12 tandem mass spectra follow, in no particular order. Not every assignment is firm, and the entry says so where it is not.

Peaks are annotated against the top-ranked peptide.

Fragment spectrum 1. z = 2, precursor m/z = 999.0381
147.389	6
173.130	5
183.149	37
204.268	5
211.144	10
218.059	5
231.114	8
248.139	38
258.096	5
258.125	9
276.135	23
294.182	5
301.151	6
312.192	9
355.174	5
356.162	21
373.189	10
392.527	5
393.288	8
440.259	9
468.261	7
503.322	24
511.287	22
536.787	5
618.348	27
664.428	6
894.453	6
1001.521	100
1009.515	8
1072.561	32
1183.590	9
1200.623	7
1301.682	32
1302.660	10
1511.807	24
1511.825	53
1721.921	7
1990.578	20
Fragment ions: 503.322 [y5], 618.348 [y6], 1001.521 [y10], 1072.561 [y11], 536.787 [y11^2], 1200.623 [y12], 1301.682 [y13], 1511.807 [y15], 1721.921 [y17], 276.135 [b2], 373.189 [b3], 1183.590 [y12-NH3], 258.125 [b2-H2O], 355.174 [b3-H2O], 356.162 [b3-NH3], 468.261 [b4-H2O], 248.139 [a2], 183.149 [PL-CO internal], 211.144 [PL internal], 294.182 [PIT-H2O internal], 301.151 [TQA internal], 312.192 [PIT internal], 511.287 [PITQA internal]
Proposed peptide: QFPLPITQAPSQAN(deam)GVTVK, probability 99%
Modifications: deamidation on N14 | Molecular formula: C90H145N23O28 | Precursor error: -0.6 ppm | Protein: Mediator of RNA polymerase II transcription subunit 6 (LOC113504853, A0A7E5WQW2) | Observed mass: 1996.062 Da

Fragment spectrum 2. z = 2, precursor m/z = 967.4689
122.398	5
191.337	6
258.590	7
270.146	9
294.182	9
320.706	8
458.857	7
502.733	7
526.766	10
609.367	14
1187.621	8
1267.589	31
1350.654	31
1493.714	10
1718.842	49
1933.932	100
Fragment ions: 294.182 [y2], 1350.654 [y11], 1718.842 [y15], 1267.589 [b13], 1493.714 [b15], 1933.932 [precursor], 270.146 [PAT internal]
Proposed peptide: SGAPATVYDVAVNPEFFK with a sodium ion in place of a proton (+21.982 Da) (unlocalised), probability 40%; else something else, probability 60%
Observed mass: 1932.923 Da

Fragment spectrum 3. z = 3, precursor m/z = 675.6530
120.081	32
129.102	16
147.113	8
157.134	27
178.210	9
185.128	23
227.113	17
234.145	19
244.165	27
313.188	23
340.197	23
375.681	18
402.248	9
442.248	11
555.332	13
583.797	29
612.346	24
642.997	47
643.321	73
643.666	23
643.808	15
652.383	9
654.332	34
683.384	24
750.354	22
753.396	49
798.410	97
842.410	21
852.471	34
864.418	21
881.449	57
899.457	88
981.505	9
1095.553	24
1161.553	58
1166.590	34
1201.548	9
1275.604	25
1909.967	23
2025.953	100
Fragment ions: 147.113 [y1], 244.165 [y2], 750.354 [y6], 375.681 [y6^2], 612.346 [b6], 683.384 [b7], 798.410 [b8], 899.457 [b9], 1161.553 [b11], 1275.604 [b12], 129.102 [y1-H2O], 313.188 [y3-H3PO4], 652.383 [y6-H3PO4], 227.113 [b2-NH3], 881.449 [b9-H2O], 842.410 [b16-H3PO4^2], 642.997 [precursor-H3PO4^3], 340.197 [PNK internal], 120.081 [imm(F)]
Proposed peptide: SRPTIGADTFDNPNKS(ph)PK, probability 95%
Modifications: phosphorylation on S16 | Molecular formula: C83H134N25O32P | Precursor error: +0.4 ppm | Observed mass: 2023.937 Da

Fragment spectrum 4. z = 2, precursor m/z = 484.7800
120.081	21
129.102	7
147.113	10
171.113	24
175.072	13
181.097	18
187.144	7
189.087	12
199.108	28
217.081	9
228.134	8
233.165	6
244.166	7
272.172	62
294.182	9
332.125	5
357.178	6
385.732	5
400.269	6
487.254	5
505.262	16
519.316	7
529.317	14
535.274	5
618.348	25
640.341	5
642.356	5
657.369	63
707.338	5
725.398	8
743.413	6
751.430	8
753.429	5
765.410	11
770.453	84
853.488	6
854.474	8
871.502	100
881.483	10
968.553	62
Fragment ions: 147.113 [y1], 244.166 [y2], 400.269 [y3], 529.317 [y4], 657.369 [y5], 770.453 [y6], 385.732 [y6^2], 871.502 [y7], 199.108 [b2], 725.398 [b6], 129.102 [y1-H2O], 640.341 [y5-NH3], 753.429 [y6-NH3], 853.488 [y7-H2O], 854.474 [y7-NH3], 181.097 [b2-H2O], 294.182 [b3-H2O], 171.113 [a2], 968.553 [precursor]
Proposed peptide: PTIQERPK, probability 99%
Modifications: none | Molecular formula: C42H73N13O13 | Precursor error: +0.4 ppm | Observed mass: 967.545 Da

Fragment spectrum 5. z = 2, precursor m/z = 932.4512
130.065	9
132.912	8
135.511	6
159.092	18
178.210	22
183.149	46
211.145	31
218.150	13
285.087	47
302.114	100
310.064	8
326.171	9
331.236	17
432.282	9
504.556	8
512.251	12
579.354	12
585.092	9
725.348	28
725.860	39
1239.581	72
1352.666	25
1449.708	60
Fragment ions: 218.150 [y2], 331.236 [y3], 432.282 [y4], 579.354 [y5], 1239.581 [y11], 1352.666 [y12], 1449.708 [y13], 725.348 [y13^2], 302.114 [b2], 512.251 [b4], 183.149 [LP-CO internal], 211.145 [LP internal], 326.171 [DLP internal], 159.092 [imm(W)]
Proposed peptide: WDLPLN(deam)GDNC(cam)VFTLAK, probability 75%; else WDLPLNGDN(deam)C(cam)VFTLAK, probability 20%
Observed mass: 1862.888 Da

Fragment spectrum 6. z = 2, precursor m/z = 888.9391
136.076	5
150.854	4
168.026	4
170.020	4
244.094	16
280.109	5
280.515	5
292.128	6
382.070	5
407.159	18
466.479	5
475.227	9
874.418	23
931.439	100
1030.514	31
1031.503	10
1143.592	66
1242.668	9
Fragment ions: 874.418 [y7], 931.439 [y8], 1030.514 [y9], 1143.592 [y10], 1242.668 [y11], 244.094 [b2], 407.159 [b3], 475.227 [y3-NH3], 292.128 [YQ internal], 136.076 [imm(Y)]
Proposed peptide: NEYQVLVGGPNNW(diox)VR, probability 80%; else something else, probability 20%
Observed mass: 1775.864 Da

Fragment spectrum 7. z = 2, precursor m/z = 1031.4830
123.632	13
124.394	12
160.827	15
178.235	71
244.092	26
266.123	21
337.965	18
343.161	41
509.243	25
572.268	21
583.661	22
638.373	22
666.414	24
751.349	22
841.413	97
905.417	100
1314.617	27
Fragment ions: 509.243 [y4], 751.349 [y6], 905.417 [y8], 244.092 [b2], 343.161 [b3], 841.413 [y8-CH4SO]
Proposed peptide: QDVIDITQDQPGNQM(ox)QSK as its M+1 isotope, probability 80%; else QDVIDITQDQP(ox)GNQMQSK as its M+1 isotope, probability 10%
Protein: YLP motif-containing protein 1 (LOC113495584, A0A7E5VPE4) | Observed mass: 2060.951 Da (M+1 peak)

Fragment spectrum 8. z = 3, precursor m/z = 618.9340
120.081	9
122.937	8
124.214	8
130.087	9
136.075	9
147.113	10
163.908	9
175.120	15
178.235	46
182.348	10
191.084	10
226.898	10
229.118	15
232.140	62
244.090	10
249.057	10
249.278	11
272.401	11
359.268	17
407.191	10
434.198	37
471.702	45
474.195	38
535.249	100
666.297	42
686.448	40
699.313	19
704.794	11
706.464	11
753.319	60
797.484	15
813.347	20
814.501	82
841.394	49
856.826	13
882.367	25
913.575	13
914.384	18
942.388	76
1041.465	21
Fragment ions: 175.120 [y1], 232.140 [y2], 434.198 [y4], 535.249 [y5], 666.297 [y6], 753.319 [y7], 882.367 [y8], 813.347 [y15^2], 229.118 [b2], 841.394 [b8]
Proposed peptide: IDMSHSLGMESMTSDGR as its M+1 isotope, probability 99%
Modifications: none | Molecular formula: C72H120N22O29S3 | Protein: Dystrobrevin (LOC113494220, A0A7E5VIX4) | Observed mass: 1853.780 Da (M+1 peak)

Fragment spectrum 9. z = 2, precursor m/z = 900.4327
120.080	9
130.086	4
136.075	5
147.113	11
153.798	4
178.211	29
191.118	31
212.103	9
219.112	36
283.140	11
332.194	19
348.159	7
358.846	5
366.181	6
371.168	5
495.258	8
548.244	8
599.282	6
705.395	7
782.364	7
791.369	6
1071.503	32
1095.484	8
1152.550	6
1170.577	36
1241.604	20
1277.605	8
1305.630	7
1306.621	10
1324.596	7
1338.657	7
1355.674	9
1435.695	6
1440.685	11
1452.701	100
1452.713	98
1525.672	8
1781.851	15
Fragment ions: 147.113 [y1], 332.194 [y3], 495.258 [y4], 705.395 [y6], 1071.503 [y9], 1170.577 [y10], 1241.604 [y11], 1355.674 [y12], 1452.713 [y13], 791.369 [y14^2], 219.112 [b2], 348.159 [b3], 1095.484 [b10], 1305.630 [b12], 1525.672 [b14], 130.086 [y1-NH3], 1152.550 [y10-H2O], 1338.657 [y12-NH3], 1435.695 [y13-NH3], 782.364 [y14-H2O^2], 191.118 [a2], 212.103 [PN internal], 283.140 [PNA internal], 120.080 [imm(F)], 136.075 [imm(Y)]
Proposed peptide: FAEPNAVTNEPLYGQK + a sodium ion in place of a proton (+21.982 Da) (site open), probability 90%
Protein: DNA replication licensing factor MCM4 (LOC113503128, A0A7E5WIZ7) | Observed mass: 1798.851 Da

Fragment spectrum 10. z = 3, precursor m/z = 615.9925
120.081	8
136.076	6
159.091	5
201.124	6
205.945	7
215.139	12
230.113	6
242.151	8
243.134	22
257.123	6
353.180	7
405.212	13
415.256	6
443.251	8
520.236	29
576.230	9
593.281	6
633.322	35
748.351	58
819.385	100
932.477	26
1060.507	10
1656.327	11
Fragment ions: 405.212 [y3], 520.236 [y4], 633.322 [y5], 748.351 [y6], 819.385 [y7], 932.477 [y8], 243.134 [b2], 443.251 [b4], 215.139 [a2], 415.256 [a4], 201.124 [SL internal], 230.113 [TQ internal], 242.151 [QL internal], 257.123 [QQ internal]
Proposed peptide: LESLLTQQLADIDTER as its M+1 isotope, probability 99%
Modifications: none | Molecular formula: C78H133N21O30 | Protein: LOW QUALITY PROTEIN: kinesin-like protein Klp61F (LOC113501832, A0A7E5WE16) | Observed mass: 1844.956 Da (M+1 peak)

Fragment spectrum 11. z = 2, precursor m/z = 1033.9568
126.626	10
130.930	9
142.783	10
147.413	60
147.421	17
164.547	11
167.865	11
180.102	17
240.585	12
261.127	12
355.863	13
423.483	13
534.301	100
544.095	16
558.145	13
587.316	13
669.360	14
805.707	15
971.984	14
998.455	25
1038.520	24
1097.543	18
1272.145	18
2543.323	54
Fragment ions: 534.301 [y4], 998.455 [y8], 1097.543 [y9], 261.127 [b2]
Proposed peptide: IM(ox)EEYDATVFSDDPYVR as its M+1 isotope, probability 85%; else something else, probability 15%
Modifications: oxidation on M2 | Molecular formula: C91H132N20O33S | Protein: Uncharacterized protein LOC113499218 (LOC113499218, A0A7E5W457) | Observed mass: 2065.899 Da (M+1 peak)

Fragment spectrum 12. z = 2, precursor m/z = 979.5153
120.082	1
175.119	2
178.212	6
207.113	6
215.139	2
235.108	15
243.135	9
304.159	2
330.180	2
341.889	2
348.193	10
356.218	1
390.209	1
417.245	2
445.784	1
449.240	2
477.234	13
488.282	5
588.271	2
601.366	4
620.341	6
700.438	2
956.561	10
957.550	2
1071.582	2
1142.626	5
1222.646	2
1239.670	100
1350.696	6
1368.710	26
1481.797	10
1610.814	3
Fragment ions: 175.119 [y1], 304.159 [y2], 417.245 [y3], 488.282 [y4], 601.366 [y5], 700.438 [y6], 956.561 [y8], 1071.582 [y9], 1142.626 [y10], 1239.670 [y11], 620.341 [y11^2], 1368.710 [y12], 1481.797 [y13], 235.108 [b2], 348.193 [b3], 477.234 [b4], 1222.646 [y11-NH3], 1350.696 [y12-H2O], 330.180 [b3-H2O], 207.113 [a2], 449.240 [a4], 215.139 [LE-CO internal], 243.135 [LE internal], 356.218 [LEI internal], 120.082 [imm(F)]
Proposed peptide: SFLEIEPAN(deam)QQVLALER, probability 90%
Modifications: deamidation on N9 | Molecular formula: C87H140N22O29 | Precursor error: +0.2 ppm | Observed mass: 1957.016 Da

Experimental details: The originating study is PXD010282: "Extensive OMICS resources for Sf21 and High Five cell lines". Organisms in this study: Spodoptera frugiperda and Trichoplusia ni. enzyme=trypsin. Charge deconvolution was applied to those fragments whose charge was readable.